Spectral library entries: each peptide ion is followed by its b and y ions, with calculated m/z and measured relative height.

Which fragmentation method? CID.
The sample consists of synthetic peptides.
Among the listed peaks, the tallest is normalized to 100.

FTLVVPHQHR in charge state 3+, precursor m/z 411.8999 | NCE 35
493.288   100 y8++
249.123   14 b2
436.746   12 y7++
543.812   10 y9++
337.678   8 y5++
387.212   8 y6++
674.348   5 y5
289.151   1 y4++
312.178   1 y2

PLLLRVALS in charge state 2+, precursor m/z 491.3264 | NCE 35
438.805   100 b8++
771.509   89 y7
382.263   63 b7++
763.519   49 b7
658.425   36 y6
211.144   27 b2
324.228   16 b3
545.341   15 y5
593.413   15 b5
876.603   15 b8
219.134   11 y2
884.593   11 y8
692.482   10 b6
389.239   9 y4
297.210   6 b5++
346.745   6 b6++
437.312   6 b4
442.800   3 y8++
386.258   2 y7++
290.171   1 y3

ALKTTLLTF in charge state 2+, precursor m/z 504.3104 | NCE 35
741.487   100 b7
842.535   77 b8
267.134   59 y2
823.492   47 y7
421.771   37 b8++
628.403   30 b6
166.086   25 y1
695.397   20 y6
380.218   18 y3
493.302   11 y4
313.223   10 b3
185.128   9 b2
515.319   8 b5
414.271   5 b4
468.792   5 y8++
594.350   3 y5
371.247   2 b7++
412.250   1 y7++

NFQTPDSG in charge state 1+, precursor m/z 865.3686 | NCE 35
491.225   100 b4
476.199   37 y5
375.151   32 y4
790.337   30 b7
604.257   25 y6
703.305   10 b6
390.177   9 b3
751.326   8 y7
262.119   1 b2

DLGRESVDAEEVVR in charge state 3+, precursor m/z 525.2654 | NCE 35
673.339   100 y12++
502.298   88 y4
472.228   56 b9++
373.256   55 y3
631.341   52 y5
601.270   47 b11++
757.384   41 b7
817.405   36 y7
274.187   31 y2
436.709   31 b8++
650.804   28 b12++
409.206   27 y7++
379.196   25 b7++
702.378   24 y6
536.749   23 b10++
229.118   16 b2
700.339   16 b13++
872.411   15 b8
644.828   14 y11++
175.119   12 y1
351.693   12 y6++
658.315   12 b6
316.174   11 y5++
458.740   10 y8++
943.448   10 b9
442.241   9 b4
187.132   4 y3++
571.283   4 b5
329.661   3 b6++
251.653   2 y4++
729.881   2 y13++
1072.491   2 b10
286.140   1 b3

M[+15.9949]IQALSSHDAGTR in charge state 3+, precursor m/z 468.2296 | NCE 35
571.781   100 y11++
507.752   40 y10++
415.691   27 y8++
404.225   14 y4
628.323   14 y12++
261.127   12 b2
389.185   9 b3
460.222   9 b4
372.175   8 y7++
442.718   8 b8++
519.252   6 y5
573.307   6 b5
564.261   5 b11++
328.659   4 y6++
472.233   4 y9++
500.232   2 b9++
333.188   1 y3

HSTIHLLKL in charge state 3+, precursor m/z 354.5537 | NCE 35
288.648   100 b5++
465.780   88 b8++
486.365   57 y4
312.216   41 y5++
439.230   40 b4
345.190   34 b6++
462.797   34 y8++
373.281   20 y3
401.732   19 b7++
132.102   13 y1
260.197   12 y2
576.289   12 b5
225.098   8 b2
802.457   6 b7
419.281   5 y7++
623.424   5 y5
243.686   4 y4++
326.146   4 b3
368.758   4 y6++
689.373   4 b6

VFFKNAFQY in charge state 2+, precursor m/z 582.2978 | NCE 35
491.761   100 b8++
917.452   63 y7
854.456   45 b7
982.515   33 b8
247.144   29 b2
707.388   18 b6
310.140   16 y2
457.208   15 y3
770.383   11 y6
182.081   10 y1
394.213   7 b3
532.764   6 y8++
427.732   5 b7++
642.288   5 y5
459.229   4 y7++
522.307   4 b4
528.245   2 y4
636.350   2 b5
1064.520   2 y8

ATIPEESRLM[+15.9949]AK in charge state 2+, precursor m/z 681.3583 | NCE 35
538.774   100 y9++
1076.541   33 y9
595.316   18 y10++
721.403   5 y6
850.445   3 y7
979.488   3 y8
1144.567   3 b10
425.726   2 y7++
478.269   2 y4
641.314   2 b6
884.447   2 b8
1215.604   2 b11
218.150   1 y2
634.370   1 y5

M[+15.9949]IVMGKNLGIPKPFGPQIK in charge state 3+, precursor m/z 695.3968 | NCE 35
862.998   100 y16++
676.352   88 b6
786.451   79 y7
912.997   76 b17++
912.532   64 y17++
1011.599   55 y9
969.539   39 b18++
506.303   36 y9++
649.870   36 b12++
1073.585   33 b10
797.477   30 y15++
960.501   30 b9
647.898   27 y12++
548.257   24 b5
969.074   24 y18++
360.195   18 b3
914.546   18 y8
800.441   15 b15++
848.967   15 b16++
903.479   15 b8
393.729   12 y7++
537.296   12 b10++
542.330   12 y5
591.356   12 y11++
768.967   12 y14++
261.127   9 b2
491.236   9 b4
585.822   9 b11++
704.919   9 y13++
771.930   9 b14++
790.395   9 b7
260.197   6 y2
388.255   6 y3
452.243   6 b8++
457.777   6 y8++
480.754   6 b9++
485.308   6 y4